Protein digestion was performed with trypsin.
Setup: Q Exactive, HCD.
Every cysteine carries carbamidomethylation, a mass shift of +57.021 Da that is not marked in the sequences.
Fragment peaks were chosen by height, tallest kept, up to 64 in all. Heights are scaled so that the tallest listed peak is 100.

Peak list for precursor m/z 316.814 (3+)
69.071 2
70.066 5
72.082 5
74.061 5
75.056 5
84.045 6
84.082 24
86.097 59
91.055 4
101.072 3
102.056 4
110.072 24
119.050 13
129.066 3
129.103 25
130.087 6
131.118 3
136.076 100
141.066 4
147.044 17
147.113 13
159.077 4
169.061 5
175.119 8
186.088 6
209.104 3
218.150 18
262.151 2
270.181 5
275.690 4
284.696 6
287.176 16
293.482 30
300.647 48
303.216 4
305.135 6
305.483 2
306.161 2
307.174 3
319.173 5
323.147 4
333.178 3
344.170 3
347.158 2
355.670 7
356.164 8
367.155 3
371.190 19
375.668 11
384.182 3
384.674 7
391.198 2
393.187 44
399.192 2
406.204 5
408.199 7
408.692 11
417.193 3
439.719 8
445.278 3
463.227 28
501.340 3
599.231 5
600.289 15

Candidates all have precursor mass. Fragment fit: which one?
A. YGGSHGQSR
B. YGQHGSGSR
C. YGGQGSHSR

B.

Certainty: very high, 99%
Annotation: [(175.12, "y1"), (262.15, "y2"), (319.17, "y3"), (406.20, "y4"), (463.23, "y5"), (600.29, "y6"), (300.65, "y6++"), (393.19, "y8++"), (355.67, "y7-H2O++"), (356.16, "y7-NH3++"), (384.18, "y8-H2O++"), (384.67, "y8-NH3++"), (186.09, "GQ internal"), (323.15, "GQH internal"), (84.05, "immonium Q-NH3"), (101.07, "immonium Q"), (110.07, "immonium H"), (136.08, "immonium Y")]